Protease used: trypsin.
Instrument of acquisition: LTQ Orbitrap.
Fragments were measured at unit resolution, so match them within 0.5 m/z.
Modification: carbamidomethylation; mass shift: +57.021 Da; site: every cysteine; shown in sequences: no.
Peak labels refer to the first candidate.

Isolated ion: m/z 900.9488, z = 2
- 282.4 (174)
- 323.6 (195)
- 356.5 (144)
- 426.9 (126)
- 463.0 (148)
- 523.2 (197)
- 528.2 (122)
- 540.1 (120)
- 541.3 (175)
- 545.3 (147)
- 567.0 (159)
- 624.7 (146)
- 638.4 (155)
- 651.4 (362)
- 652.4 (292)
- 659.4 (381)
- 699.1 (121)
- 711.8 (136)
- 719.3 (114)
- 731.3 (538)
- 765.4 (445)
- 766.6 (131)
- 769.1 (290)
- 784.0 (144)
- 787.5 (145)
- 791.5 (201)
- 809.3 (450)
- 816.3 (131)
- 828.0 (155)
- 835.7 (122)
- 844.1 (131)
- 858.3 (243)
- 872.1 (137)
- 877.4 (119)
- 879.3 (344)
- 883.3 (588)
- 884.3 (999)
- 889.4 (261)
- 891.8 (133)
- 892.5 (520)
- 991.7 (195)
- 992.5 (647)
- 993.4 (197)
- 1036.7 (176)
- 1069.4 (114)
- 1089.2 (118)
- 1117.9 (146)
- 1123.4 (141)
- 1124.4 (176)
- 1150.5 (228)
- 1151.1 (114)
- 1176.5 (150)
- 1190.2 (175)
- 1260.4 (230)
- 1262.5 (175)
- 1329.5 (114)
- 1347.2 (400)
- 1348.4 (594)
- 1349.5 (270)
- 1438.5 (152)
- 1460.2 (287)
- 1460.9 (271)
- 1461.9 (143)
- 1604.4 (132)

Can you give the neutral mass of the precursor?
1799.883 Da, calculated as (m/z − 1.00728) × 2.

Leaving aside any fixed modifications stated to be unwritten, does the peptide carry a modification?
Modified: yes (a heavy SILAC label on R15).

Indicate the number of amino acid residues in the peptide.
The peptide has 15 residues.

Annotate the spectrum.
| m/z | ion |
|---|---|
| 651.4 | y(5) |
| 765.4 | y(6) |
| 879.3 | y(7) |
| 992.5 | y(8) |
| 1123.4 | y(9) |
| 1260.4 | y(10) |
| 1347.2 | y(11) |
| 1460.9 | y(12) |
| 731.3 | y(12)++ |
| 844.1 | y(14)++ |
| 541.3 | b(5) |
| 809.3 | b(7) |
| 1150.5 | b(10) |
| 1329.5 | y(11)-H2O |
| 523.2 | b(5)-H2O |
| 891.8 | p-H2O++ |
| 993.4 | y(8) isotope |
| 1461.9 | y(12) isotope |

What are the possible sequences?
NPEISHMLNNPELMR(+6)
Confidence: 99%